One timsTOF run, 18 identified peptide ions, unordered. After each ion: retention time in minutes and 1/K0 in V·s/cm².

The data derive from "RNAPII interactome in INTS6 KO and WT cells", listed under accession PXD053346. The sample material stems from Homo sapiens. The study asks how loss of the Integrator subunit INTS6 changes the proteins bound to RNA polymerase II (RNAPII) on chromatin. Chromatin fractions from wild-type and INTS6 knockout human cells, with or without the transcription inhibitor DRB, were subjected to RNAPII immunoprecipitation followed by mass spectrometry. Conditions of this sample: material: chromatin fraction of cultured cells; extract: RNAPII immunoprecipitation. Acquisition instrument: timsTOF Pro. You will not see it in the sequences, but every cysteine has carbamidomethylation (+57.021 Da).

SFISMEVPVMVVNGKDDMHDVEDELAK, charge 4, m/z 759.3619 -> 1/K0 0.948, RT 38.6 min
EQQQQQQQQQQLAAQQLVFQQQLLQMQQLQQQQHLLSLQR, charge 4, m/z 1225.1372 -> 1/K0 1.252, RT 40.4 min
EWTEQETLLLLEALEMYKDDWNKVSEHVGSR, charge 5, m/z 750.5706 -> 1/K0 0.967, RT 42.8 min
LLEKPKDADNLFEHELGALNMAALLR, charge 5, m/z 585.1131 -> 1/K0 0.889, RT 41.2 min
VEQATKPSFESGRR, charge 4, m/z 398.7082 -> 1/K0 0.727, RT 8.3 min
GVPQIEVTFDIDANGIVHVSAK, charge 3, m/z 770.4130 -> 1/K0 0.958, RT 40.1 min
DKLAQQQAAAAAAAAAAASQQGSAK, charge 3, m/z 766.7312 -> 1/K0 1.028, RT 23.1 min
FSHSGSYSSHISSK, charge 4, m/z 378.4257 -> 1/K0 0.719, RT 7.9 min
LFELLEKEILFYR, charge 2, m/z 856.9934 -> 1/K0 1.102, RT 42.7 min
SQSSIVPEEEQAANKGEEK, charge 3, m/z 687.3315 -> 1/K0 0.928, RT 12.9 min
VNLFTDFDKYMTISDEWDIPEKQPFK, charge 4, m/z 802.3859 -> 1/K0 0.911, RT 42.4 min
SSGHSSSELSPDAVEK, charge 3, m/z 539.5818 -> 1/K0 0.802, RT 11.3 min
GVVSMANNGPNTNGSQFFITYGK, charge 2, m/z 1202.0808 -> 1/K0 1.228, RT 31.4 min
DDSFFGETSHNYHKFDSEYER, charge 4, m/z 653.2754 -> 1/K0 0.868, RT 22.2 min
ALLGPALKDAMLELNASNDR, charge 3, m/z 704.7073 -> 1/K0 0.944, RT 36.6 min
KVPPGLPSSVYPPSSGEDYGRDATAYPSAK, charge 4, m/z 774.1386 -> 1/K0 1.007, RT 23.0 min
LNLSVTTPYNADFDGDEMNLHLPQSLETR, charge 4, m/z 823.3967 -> 1/K0 0.985, RT 37.6 min
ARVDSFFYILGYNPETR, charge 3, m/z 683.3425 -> 1/K0 0.836, RT 39.0 min